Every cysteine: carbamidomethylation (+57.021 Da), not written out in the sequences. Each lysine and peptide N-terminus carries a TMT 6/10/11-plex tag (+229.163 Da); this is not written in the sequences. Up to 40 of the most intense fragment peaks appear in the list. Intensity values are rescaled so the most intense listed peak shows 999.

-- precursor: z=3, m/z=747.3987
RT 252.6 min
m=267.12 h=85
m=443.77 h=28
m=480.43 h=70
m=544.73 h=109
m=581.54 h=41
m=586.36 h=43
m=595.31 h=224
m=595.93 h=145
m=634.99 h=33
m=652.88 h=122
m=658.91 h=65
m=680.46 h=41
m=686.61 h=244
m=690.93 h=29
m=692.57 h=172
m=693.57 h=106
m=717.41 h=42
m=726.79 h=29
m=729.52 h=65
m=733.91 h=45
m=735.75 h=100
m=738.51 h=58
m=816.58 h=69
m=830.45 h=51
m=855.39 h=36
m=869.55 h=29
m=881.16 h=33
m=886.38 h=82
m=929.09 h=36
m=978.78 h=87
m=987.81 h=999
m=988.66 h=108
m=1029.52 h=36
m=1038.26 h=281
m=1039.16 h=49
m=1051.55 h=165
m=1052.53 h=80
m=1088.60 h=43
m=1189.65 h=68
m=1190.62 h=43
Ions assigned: 987.81 (b16^2+), 1038.26 (b17^2+), 595.31 (b9^2+), 1051.55 (y9), 978.78 (b16-H2O^2+), 267.12 (y2), 1052.53 (y9 M+1), 816.58 (b13^2+), 1189.65 (b9), 830.45 (b6), 733.91 (b12-H2O^2+), 1190.62 (b9 M+1), 1088.60 (b8), 586.36 (b9-H2O^2+), 717.41 (b5), 929.09 (b15-H2O^2+), 855.39 (y7), 881.16 (b14^2+), 634.99 (b10-H2O^2+)
Peptide: SLSLSLEETPVVFENVTF (90%)
Modified residues: only the fixed ones; Theoretical neutral mass: 2239.1827 Da; Error: -3.7 ppm; Intensity explained: 59%; Backbone bonds with an ion: 9 of 17; From protein: Fatty acid synthase (Fasn, P12785); Residues: 902-919; Organism: Rattus norvegicus; Neutral mass: 2239.174 Da

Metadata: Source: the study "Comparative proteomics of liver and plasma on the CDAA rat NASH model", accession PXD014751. Sample species: Rattus norvegicus. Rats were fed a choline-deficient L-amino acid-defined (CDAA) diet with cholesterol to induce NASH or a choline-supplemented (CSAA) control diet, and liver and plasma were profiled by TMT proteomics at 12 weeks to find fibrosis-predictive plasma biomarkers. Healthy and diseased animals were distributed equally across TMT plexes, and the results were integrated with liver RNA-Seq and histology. Digestion was done with trypsin. The instrument in this experiment was Orbitrap Fusion Lumos; ions were fragmented by CID. Fragment tolerance: 0.5 m/z.